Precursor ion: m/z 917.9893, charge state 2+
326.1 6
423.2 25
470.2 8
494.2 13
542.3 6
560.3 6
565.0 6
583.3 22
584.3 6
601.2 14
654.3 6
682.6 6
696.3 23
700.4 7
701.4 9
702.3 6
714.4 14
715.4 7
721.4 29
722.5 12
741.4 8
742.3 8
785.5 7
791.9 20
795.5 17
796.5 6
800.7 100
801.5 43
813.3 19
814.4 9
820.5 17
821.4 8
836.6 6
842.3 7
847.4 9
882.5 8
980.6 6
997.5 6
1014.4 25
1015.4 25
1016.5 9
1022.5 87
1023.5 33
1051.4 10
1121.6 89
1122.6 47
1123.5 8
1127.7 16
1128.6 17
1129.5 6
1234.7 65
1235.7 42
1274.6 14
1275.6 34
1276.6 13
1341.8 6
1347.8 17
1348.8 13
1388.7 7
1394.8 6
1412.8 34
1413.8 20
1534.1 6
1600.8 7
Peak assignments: 423.2 = y3; 494.2 = y4; 721.4 = y6; 820.5 = y7; 1022.5 = y9; 1121.6 = y10; 1234.7 = y11; 1347.8 = y12; 882.5 = y16²⁺; 601.2 = b6; 714.4 = b7; 813.3 = b8; 1015.4 = b10; 1341.8 = b13; 1412.8 = b14; 470.2 = b5-H2O; 583.3 = b6-H2O; 696.3 = b7-H2O; 795.5 = b8-H2O; 997.5 = b10-H2O; 1394.8 = b14-H2O; 584.3 = b6-H2O 13C; 715.4 = b7 13C; 722.5 = y6 13C; 796.5 = b8-H2O 13C; 814.4 = b8 13C; 821.4 = y7 13C; 1016.5 = b10 13C; 1023.5 = y9 13C; 1122.6 = y10 13C; 1235.7 = y11 13C; 1348.8 = y12 13C; 1413.8 = b14 13C
Matches: {"ATEGEIIVDSVNLAYLK": "99%"}
Elemental formula: C82H135N19O28 | Monoisotopic mass: 1833.9724 Da | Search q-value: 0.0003 | Species: Mesomycoplasma hyopneumoniae

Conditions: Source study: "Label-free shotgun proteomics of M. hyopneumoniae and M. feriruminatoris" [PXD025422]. Species listed for the study: Mesomycoplasma hyopneumoniae 232 and Mycoplasma feriruminatoris. Recorded for this sample: strain: 232; material: cells; medium: Hayflick medium without glucose with 0.5% sodium pyruvate; time: 48 h growth. The enzyme used for digestion was trypsin. The instrument was LTQ Orbitrap Velos, and the fragmentation method was CID. Fragments were measured at unit resolution, so match them within 0.5 m/z.